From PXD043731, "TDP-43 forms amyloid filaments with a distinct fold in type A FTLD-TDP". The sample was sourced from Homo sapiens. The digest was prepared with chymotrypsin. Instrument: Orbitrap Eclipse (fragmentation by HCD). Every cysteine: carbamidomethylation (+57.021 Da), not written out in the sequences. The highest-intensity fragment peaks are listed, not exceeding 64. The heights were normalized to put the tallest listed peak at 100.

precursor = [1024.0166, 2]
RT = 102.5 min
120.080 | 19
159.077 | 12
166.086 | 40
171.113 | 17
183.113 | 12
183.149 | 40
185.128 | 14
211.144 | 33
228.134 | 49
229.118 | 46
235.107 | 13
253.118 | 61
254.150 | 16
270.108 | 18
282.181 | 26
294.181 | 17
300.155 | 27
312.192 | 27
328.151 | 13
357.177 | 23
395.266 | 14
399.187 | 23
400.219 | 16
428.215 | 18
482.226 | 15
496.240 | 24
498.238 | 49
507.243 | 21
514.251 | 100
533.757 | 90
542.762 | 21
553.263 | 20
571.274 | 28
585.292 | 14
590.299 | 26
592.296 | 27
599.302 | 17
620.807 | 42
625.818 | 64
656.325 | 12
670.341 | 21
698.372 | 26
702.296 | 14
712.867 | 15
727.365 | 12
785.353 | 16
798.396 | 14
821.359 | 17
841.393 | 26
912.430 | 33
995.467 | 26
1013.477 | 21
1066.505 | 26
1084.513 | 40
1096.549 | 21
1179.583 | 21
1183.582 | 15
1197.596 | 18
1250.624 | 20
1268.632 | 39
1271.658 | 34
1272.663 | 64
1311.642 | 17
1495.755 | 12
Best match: LAPITSDPTEATAVGAVEASF
Match probability: 99%
Modifications: none
Molecular formula: C90H143N21O33
Backbone bonds with an ion: 10 of 20
Source protein: Pyruvate kinase PKM (PKM, P14618)
Measured neutral mass: 2046.019 Da
Cleavage: one end was not made by the enzyme
Order taken from the database: L1-A2, T5-D7, P8-A11, V14-A16, V17-A19
Annotated peaks:
y(1)+	166.086
y(2)+	253.118
b(2)+	185.128
b(3)+	282.181
b(4)+	395.266
b(7)+	698.372
b(11)+	1096.549
b(12)+	1197.596
b(13)+	1268.632
b(16)+	1495.755
y(2)-H2O+	235.107
b(12)-H2O+	1179.583
b(13)-H2O+	1250.624
Imm-F	120.080